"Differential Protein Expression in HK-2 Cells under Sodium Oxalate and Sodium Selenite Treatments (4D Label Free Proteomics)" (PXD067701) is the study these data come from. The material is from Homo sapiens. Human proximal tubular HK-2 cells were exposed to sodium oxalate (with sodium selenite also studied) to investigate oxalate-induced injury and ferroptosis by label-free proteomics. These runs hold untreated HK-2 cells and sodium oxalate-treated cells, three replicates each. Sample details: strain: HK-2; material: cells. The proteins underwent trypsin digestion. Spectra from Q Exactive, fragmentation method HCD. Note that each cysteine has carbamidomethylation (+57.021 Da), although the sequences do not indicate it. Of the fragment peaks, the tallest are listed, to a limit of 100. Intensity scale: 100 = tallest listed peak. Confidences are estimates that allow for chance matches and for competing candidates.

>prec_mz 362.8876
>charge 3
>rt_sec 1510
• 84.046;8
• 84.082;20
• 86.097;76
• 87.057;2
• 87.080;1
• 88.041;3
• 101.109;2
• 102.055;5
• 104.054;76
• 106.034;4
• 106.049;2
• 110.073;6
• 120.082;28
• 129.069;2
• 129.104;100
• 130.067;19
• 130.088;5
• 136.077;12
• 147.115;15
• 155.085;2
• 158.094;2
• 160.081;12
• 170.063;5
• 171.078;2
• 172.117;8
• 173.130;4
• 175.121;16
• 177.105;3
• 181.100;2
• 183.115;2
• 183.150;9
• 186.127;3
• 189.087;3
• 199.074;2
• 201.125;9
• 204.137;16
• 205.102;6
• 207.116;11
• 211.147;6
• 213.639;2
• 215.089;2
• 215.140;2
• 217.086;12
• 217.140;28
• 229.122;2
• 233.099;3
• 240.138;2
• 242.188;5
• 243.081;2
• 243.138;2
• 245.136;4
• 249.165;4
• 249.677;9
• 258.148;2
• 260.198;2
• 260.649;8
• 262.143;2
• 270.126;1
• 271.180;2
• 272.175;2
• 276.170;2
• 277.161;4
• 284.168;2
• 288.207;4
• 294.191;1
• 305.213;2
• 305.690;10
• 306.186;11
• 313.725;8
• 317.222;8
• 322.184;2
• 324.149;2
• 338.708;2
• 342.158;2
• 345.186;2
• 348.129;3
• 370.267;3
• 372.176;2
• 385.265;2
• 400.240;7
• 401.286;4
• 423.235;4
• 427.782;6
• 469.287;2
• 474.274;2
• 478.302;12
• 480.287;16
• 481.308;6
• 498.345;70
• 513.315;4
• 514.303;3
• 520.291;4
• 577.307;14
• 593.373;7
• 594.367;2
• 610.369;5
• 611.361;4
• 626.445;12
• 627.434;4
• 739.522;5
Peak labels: imm. K-NH3 = 84.082, imm. L/I = 86.097, imm. D = 88.041, imm. K = 101.109, imm. M = 104.054, y1-NH3 = 158.094, y1 = 175.121, a2 = 205.102, b2-H2O = 215.089, b2 = 233.099, y4++ = 249.677, y2-NH3 = 271.180, y2 = 288.207, y5-NH3++ = 305.213, y5++ = 313.725, b3 = 348.129, y6++ = 370.267, y3 = 401.286, y7++ = 427.782, y8++ = 478.302, y4 = 498.345, y5 = 626.445, y6 = 739.522
Match: MTDIKPILR
Estimated confidence: firm
Other possibilities: none close
Modifications: none
Elemental formula: C48H87N13O13S
Cleavages seen: 8 of 8
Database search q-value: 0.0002
Protein match: Presequence protease, mitochondrial (PITRM1, Q5JRX3)
Species: Homo sapiens
Observed mass: 1085.641 Da